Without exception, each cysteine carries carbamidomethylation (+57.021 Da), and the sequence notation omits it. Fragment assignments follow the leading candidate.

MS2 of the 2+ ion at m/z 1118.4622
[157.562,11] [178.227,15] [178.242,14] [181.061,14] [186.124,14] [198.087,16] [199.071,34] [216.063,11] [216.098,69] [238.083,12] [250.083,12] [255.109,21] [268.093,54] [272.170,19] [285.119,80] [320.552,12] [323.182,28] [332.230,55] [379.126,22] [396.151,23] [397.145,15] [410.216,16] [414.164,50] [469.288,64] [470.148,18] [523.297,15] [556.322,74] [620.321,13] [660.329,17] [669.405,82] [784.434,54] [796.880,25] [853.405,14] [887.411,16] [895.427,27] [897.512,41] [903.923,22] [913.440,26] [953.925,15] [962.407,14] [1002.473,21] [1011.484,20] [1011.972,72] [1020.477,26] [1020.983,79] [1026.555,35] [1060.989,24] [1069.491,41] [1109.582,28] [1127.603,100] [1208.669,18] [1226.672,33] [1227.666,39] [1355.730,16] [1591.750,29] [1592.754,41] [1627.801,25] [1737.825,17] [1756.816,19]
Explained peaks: {"332.230": "y(3) +GKK", "469.288": "y(4) +H", "556.322": "y(5) +S", "669.405": "y(6) +L", "784.434": "y(7) +D", "897.512": "y(8) +L", "1026.555": "y(9) +E", "1127.603": "y(10) +T", "1226.672": "y(11) +V", "1355.730": "y(12) +E", "216.098": "b(2) +SQ", "1109.582": "y(10)-H2O", "1208.669": "y(11)-H2O", "198.087": "b(2)-H2O", "199.071": "b(2)-NH3", "285.119": "b(3)-H3PO4", "414.164": "b(4)-H3PO4", "186.124": "internal GK", "323.182": "internal HGK", "410.216": "internal SHGK", "1227.666": "y(11) M+1"}
Candidates, best first: {"SQS[+79.9663]ES[+79.9663]SDEVTELDLSHGKK": "uncertain", "SQS[+79.9663]ESS[+79.9663]DEVTELDLSHGKK": "uncertain", "SQSES[+79.9663]S[+79.9663]DEVTELDLSHGKK": "outside chance"}
Protein's organism: Mus musculus | Neutral mass: 2234.910 Da

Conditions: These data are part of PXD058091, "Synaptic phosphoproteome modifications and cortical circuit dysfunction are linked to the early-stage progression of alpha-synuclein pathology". The specimen is from Mus musculus. Conditions of this sample: strain: C57; material: sensorimotor cortex homogenate; treatment: monomeric alpha-synuclein (control); time: 3 months post-injection; extract: phosphopeptide enrichment (PolyMAC). enzyme=trypsin. The measurements used Orbitrap Fusion Lumos as the mass spectrometer and HCD for fragmentation.